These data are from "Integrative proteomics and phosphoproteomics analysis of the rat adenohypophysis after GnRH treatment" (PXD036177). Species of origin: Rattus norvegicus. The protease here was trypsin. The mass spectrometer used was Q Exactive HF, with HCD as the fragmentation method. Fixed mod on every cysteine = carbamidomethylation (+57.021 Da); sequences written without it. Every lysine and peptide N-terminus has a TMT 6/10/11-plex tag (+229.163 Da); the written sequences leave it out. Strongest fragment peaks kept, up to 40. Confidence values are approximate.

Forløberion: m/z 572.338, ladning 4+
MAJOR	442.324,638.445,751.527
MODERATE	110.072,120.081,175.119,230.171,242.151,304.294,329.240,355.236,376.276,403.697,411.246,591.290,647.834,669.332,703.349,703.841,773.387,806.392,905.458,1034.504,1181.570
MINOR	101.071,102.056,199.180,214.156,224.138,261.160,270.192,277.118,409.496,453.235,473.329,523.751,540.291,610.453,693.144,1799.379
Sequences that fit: {"VIPVLLQLFEVHEEHVR": "99%"}
Molecular formula: C104[13C]4H173N26[15N]O27
Measured neutral mass: 2285.323 Da
Residues whose order the peaks leave open: P3-V4, L6-Q7, H15-V16
Peak annotations: [(175.119, "y1"), (411.246, "y3"), (540.291, "y4"), (669.332, "y5"), (806.392, "y6"), (403.697, "y6(2+)"), (905.458, "y7"), (453.235, "y7(2+)"), (1034.504, "y8"), (1181.570, "y9"), (591.290, "y9(2+)"), (647.834, "y10(2+)"), (329.240, "b1"), (442.324, "b2"), (638.445, "b4"), (751.527, "b5"), (703.349, "y11-NH3(2+)"), (610.453, "a4"), (214.156, "int(LQ-CO)"), (242.151, "int(LQ)"), (261.160, "int(LF)"), (277.118, "int(FE)"), (355.236, "int(LLQ)"), (101.071, "imm. Q"), (102.056, "imm. E"), (110.072, "imm. H"), (120.081, "imm. F"), (230.171, "tag ion")]